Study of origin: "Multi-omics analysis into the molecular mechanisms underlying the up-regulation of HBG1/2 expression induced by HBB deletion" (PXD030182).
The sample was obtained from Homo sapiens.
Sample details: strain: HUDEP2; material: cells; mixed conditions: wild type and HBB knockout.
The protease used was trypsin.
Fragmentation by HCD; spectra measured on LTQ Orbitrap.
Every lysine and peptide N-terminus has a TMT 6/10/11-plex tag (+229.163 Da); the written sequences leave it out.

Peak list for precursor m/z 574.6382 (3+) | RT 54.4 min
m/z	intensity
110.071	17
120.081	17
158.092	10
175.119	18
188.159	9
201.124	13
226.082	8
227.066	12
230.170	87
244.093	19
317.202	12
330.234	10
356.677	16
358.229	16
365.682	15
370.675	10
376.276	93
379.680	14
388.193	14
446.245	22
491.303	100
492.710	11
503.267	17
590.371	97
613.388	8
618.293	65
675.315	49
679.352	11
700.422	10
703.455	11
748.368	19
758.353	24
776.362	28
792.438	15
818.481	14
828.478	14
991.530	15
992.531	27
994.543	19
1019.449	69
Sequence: SEGDGTQDIVDK
How sure: firm
Next best: none
Modifications: only the fixed ones
Calculated monoisotopic mass: 1720.8885 Da
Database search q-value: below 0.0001
Protein: Telomere-associated protein RIF1 (RIF1, Q5UIP0)
Protein positions: 1513-1524
Organism: Homo sapiens
Neutral mass: 1720.893 Da
Order not fixed by the main ion series: none
Peak identities:
110.071	17	unassigned
120.081	17	unassigned
158.092	10	unassigned
175.119	18	unassigned
188.159	9	unassigned
201.124	13	unassigned
226.082	8	unassigned
227.066	12	unassigned
230.170	87	whole tag
244.093	19	internal QD
317.202	12	b1
330.234	10	unassigned
356.677	16	unassigned
358.229	16	unassigned
365.682	15	unassigned
370.675	10	unassigned
376.276	93	y1
379.680	14	unassigned
388.193	14	unassigned
446.245	22	b2
491.303	100	y2
492.710	11	unassigned
503.267	17	b3
590.371	97	y3
613.388	8	unassigned
618.293	65	b4
675.315	49	b5
679.352	11	unassigned
700.422	10	unassigned
703.455	11	y4
748.368	19	a6
758.353	24	b6-H2O
776.362	28	b6
792.438	15	unassigned
818.481	14	y5
828.478	14	unassigned
991.530	15	unassigned
992.531	27	unassigned
994.543	19	unassigned
1019.449	69	b8
Looks chimeric with: QLAASAGFR (2+), giving y1 at 175.119, b4 at 613.388, y7 at 679.352, b5 at 700.422, y8 at 792.438, b7 at 828.478